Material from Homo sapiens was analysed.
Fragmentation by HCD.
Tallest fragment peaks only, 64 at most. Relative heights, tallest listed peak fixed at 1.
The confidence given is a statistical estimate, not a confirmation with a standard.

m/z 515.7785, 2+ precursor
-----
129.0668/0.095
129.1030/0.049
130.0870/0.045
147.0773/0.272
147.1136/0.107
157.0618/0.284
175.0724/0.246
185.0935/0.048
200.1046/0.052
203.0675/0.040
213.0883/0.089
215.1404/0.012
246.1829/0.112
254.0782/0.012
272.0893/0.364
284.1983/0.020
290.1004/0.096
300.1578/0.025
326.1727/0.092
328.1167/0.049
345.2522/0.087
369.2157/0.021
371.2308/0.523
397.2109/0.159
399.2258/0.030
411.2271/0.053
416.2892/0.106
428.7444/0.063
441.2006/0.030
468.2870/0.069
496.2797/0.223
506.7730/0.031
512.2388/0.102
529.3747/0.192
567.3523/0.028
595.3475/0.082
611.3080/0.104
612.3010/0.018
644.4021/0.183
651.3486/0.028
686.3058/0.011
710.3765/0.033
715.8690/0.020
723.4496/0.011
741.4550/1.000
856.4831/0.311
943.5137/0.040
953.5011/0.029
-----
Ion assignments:
- 147.1136: y1
- 246.1829: y2
- 345.2522: y3
- 416.2892: y4
- 529.3747: y5
- 644.4021: y6
- 741.4550: y7
- 371.2308: y7++
- 856.4831: y8
- 428.7444: y8++
- 943.5137: y9
- 175.0724: b2
- 290.1004: b3
- 686.3058: b7
- 129.1030: y1-H2O
- 130.0870: y1-NH3
- 723.4496: y7-H2O
- 157.0618: b2-H2O
- 272.0893: b3-H2O
- 147.0773: a2
- 506.7730: p-H2O++
- 185.0935: int DP-CO
- 203.0675: int SD
- 213.0883: int DP
- 284.1983: int LAV
- 300.1578: int DLA
- 326.1727: int PDL
- 328.1167: int DPD
- 397.2109: int PDLA
- 399.2258: int DLAV
- 441.2006: int DPDL
- 496.2797: int PDLAV
- 595.3475: int PDLAVV
First choice: SSDPDLAVVK
Match confidence: almost certain
Modifications: none
Calculated monoisotopic mass: 1029.5342 Da
From protein: Rho GTPase-activating protein 26 (ARHGAP26, Q9UNA1)
Neutral mass: 1029.542 Da
Order not shown by the fragments: none